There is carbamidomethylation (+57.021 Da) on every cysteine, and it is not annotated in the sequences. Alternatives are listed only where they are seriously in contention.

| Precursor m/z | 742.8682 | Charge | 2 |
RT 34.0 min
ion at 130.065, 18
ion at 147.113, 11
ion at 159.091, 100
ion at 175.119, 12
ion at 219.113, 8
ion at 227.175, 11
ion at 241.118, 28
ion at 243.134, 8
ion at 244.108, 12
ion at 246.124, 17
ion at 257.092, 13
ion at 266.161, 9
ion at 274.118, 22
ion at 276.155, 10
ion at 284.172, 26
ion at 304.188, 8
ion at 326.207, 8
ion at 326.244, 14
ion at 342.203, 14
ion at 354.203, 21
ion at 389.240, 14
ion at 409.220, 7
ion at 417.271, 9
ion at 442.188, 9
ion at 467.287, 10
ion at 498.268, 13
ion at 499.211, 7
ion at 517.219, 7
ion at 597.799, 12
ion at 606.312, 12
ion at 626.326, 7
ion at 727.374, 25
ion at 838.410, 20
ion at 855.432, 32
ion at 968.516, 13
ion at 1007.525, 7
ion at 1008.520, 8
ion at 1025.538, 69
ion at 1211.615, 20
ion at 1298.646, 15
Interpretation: WSWGIQTQAE[Methyl]HK
Estimated confidence: fairly high
Lower-ranked matches: none found
Modified residues: methylation on E10
Formula: C68H97N19O19
Precursor error: +0.7 ppm
Share of listed intensity explained: 70%
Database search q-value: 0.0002
Observed mass: 1483.722 Da
Stretches of unproven order: A9-E10
What each peak is:
ion at 130.065, 18 <none>
ion at 147.113, 11 <y1>
ion at 159.091, 100 <imm(W)>
ion at 175.119, 12 <none>
ion at 219.113, 8 <none>
ion at 227.175, 11 <none>
ion at 241.118, 28 <none>
ion at 243.134, 8 <none>
ion at 244.108, 12 <int. WG>
ion at 246.124, 17 <a2>
ion at 257.092, 13 <none>
ion at 266.161, 9 <y2-18>
ion at 274.118, 22 <b2>
ion at 276.155, 10 <none>
ion at 284.172, 26 <y2>
ion at 304.188, 8 <none>
ion at 326.207, 8 <none>
ion at 326.244, 14 <none>
ion at 342.203, 14 <none>
ion at 354.203, 21 <none>
ion at 389.240, 14 <none>
ion at 409.220, 7 <y3-18>
ion at 417.271, 9 <none>
ion at 442.188, 9 <b3-18>
ion at 467.287, 10 <none>
ion at 498.268, 13 <y4>
ion at 499.211, 7 <b4-18>
ion at 517.219, 7 <b4>
ion at 597.799, 12 <y10-17^2>
ion at 606.312, 12 <y10^2>
ion at 626.326, 7 <y5>
ion at 727.374, 25 <y6>
ion at 838.410, 20 <y7-17>
ion at 855.432, 32 <y7>
ion at 968.516, 13 <y8>
ion at 1007.525, 7 <y9-18>
ion at 1008.520, 8 <y9-17>
ion at 1025.538, 69 <y9>
ion at 1211.615, 20 <y10>
ion at 1298.646, 15 <y11>

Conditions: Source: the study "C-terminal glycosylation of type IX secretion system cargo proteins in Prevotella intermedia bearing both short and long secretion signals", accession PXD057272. Species of origin: Prevotella intermedia ATCC 25611 = DSM 20706. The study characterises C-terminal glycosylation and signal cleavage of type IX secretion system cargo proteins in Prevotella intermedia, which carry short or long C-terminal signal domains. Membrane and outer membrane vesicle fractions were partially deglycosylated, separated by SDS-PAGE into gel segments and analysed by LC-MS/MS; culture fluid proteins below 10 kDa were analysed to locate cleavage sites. Recorded for this sample: strain: ATCC 25611; medium: brain-heart infusion and tryptic soy broth with hemin, vitamin K and cysteine; time: 24 h growth. The proteins had been digested by trypsin. The mass spectrometer used for acquisition was Orbitrap Fusion Lumos.